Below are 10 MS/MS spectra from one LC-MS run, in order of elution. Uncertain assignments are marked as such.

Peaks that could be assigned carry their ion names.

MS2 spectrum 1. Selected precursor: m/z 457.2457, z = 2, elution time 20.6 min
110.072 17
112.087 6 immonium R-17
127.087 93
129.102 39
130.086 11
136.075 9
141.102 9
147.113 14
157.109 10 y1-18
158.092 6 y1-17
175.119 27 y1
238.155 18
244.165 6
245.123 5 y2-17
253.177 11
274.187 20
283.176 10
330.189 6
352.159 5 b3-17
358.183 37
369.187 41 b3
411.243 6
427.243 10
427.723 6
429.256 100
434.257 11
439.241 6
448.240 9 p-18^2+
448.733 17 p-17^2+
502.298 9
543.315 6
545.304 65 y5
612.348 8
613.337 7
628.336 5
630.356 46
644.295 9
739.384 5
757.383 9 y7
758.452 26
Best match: RPDPSVSR
Est. probability: 0.90
Competing matches: none found
Chemical formula: C37H64N14O13 | Intensity explained: 26%

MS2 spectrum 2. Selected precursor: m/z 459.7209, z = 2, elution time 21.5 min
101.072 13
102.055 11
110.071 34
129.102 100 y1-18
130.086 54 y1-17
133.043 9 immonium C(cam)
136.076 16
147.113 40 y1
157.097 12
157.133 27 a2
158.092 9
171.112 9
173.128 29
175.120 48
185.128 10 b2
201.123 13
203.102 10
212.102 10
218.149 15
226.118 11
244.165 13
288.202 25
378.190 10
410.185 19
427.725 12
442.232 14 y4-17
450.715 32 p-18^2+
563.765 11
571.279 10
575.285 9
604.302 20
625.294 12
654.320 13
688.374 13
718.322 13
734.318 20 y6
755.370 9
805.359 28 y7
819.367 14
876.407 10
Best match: LAC[+57.0215]DPNTK
Est. probability: 0.90
Competing matches: none found
Chemical formula: C37H63N11O14S | Intensity explained: 42%

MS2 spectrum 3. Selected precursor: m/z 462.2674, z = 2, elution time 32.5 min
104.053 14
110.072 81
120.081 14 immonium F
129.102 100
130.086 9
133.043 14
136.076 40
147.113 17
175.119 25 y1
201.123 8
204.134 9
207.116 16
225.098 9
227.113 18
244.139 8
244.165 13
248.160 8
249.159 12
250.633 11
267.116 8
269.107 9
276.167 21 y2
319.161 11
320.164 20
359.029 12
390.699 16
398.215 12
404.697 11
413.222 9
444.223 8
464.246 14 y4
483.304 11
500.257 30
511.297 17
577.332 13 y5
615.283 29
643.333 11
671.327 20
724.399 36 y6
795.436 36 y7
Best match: KAFITSTR
Est. probability: 0.99
Competing matches: none found
Chemical formula: C41H70N12O12 | Intensity explained: 20%
Probably co-isolated: SRPGLC[+57.0215]HMYKDSHTR, charge 4, m/z 461.97; its peaks: b2 at 244.139; b4 at 398.215; y4 at 500.257; b5 at 511.297; y5 at 615.283; b6 at 671.327

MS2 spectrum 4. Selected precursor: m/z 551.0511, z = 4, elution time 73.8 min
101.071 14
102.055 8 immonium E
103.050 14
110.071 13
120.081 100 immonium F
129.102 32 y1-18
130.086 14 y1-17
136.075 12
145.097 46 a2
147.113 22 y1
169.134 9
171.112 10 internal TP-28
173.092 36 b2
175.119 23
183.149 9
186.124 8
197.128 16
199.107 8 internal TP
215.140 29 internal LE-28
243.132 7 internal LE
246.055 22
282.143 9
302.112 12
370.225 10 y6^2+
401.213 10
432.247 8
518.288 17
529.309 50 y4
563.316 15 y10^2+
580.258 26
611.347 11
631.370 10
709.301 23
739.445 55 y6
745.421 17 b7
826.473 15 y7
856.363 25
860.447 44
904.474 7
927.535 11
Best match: TAFPSKLETTPTTSPLPERK
Est. probability: 0.90
Competing matches: none found
Chemical formula: C98H161N25O32 | Intensity explained: 57%

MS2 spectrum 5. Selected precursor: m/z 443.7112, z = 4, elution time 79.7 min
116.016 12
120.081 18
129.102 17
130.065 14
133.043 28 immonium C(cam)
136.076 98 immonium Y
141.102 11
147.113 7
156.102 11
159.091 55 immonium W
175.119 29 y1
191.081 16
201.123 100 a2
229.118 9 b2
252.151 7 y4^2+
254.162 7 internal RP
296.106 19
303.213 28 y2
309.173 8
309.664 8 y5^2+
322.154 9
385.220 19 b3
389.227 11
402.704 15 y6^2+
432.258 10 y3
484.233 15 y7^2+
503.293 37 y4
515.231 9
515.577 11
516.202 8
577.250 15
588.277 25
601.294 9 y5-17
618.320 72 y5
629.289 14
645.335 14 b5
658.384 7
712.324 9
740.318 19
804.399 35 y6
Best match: DIRPYC[+57.0215]YWDAEKR
Est. probability: 0.99
Competing matches: none found
Chemical formula: C79H114N22O23S | Intensity explained: 69%

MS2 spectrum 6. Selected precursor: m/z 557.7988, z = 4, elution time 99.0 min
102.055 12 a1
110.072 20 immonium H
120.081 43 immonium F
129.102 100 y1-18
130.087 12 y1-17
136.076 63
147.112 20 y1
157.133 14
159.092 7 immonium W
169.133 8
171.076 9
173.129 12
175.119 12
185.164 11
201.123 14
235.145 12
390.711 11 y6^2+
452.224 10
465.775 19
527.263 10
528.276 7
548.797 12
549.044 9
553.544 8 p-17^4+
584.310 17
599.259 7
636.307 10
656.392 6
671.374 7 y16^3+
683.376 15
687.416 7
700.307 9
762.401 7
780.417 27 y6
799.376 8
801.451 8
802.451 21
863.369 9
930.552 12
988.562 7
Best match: ESLEEKFKDTIKPVNWHK
Est. probability: 0.60
Competing matches: none found

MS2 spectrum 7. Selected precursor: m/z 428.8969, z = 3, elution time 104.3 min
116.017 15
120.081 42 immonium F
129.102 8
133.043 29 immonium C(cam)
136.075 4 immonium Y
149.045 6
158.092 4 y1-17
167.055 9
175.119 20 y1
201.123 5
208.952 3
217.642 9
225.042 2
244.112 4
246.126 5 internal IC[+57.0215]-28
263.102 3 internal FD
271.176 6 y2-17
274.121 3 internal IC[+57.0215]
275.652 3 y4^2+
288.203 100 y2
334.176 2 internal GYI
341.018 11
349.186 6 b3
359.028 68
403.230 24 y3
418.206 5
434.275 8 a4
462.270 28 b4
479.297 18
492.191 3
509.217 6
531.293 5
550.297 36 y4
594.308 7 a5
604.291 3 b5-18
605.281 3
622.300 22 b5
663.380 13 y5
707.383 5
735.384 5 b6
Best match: KGYIC[+57.0215]IFDIR
Est. probability: 0.99
Competing matches: none found
Chemical formula: C59H93N15O15S | Intensity explained: 67%

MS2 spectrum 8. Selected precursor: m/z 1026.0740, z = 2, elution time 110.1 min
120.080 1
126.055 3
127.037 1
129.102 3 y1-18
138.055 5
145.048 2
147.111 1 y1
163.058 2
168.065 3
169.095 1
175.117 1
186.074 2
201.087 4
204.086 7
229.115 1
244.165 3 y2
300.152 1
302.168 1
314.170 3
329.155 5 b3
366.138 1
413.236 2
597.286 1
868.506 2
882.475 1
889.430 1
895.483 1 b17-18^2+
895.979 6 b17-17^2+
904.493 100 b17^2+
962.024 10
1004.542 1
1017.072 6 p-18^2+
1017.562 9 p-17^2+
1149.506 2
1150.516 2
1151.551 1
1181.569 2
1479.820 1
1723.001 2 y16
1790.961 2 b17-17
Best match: RGDVLAAWSGIRPLVTDPK
Est. probability: 0.60
Competing matches: none found

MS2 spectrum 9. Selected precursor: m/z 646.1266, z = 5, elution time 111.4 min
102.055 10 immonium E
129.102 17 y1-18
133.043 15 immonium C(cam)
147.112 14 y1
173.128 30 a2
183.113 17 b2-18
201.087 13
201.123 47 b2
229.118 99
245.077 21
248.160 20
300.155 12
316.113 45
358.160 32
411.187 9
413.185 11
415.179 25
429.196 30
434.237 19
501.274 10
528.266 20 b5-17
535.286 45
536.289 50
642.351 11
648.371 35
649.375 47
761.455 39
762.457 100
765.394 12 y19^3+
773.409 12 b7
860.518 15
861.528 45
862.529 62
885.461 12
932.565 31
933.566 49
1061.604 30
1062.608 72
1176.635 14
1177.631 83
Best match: SIDKTEVC[+57.0215]PWEIHSQSLLEDENRLISK
Est. probability: 0.60
Competing matches: none found
Probably co-isolated: IDEAVLITWTK, charge 2, m/z 644.86; its peaks: b2 at 229.118; y2 at 248.160; b3 at 358.160; b4 at 429.196; y3 at 434.237; y4 at 535.286; y5 at 648.371; y6 at 761.455; y7 at 860.518

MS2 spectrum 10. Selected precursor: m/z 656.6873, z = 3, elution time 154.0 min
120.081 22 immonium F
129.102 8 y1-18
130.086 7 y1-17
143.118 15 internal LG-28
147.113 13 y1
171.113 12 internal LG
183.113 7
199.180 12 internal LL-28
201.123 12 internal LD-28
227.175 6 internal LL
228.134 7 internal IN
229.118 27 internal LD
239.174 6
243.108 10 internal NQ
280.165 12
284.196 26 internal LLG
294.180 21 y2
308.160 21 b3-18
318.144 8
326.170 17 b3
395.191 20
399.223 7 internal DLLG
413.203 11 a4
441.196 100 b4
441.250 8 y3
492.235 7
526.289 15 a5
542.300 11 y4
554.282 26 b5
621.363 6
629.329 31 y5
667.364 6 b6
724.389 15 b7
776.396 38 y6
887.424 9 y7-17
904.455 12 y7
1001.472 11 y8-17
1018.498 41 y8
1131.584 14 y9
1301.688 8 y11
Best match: [-17.0265]-QTLDLLGLINQFSTFFK
Est. probability: 0.99
Competing matches: none found
Chemical formula: C94H142N20O26 | Intensity explained: 90%

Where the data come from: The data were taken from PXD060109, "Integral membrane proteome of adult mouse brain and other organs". This one is from Mus musculus. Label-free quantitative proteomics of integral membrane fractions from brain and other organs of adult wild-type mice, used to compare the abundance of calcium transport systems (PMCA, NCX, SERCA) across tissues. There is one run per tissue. Sample details: genotype: wild type; material: forebrain; extract: integral membrane fraction (carbonate-extracted); time: adult. For digestion, trypsin was used.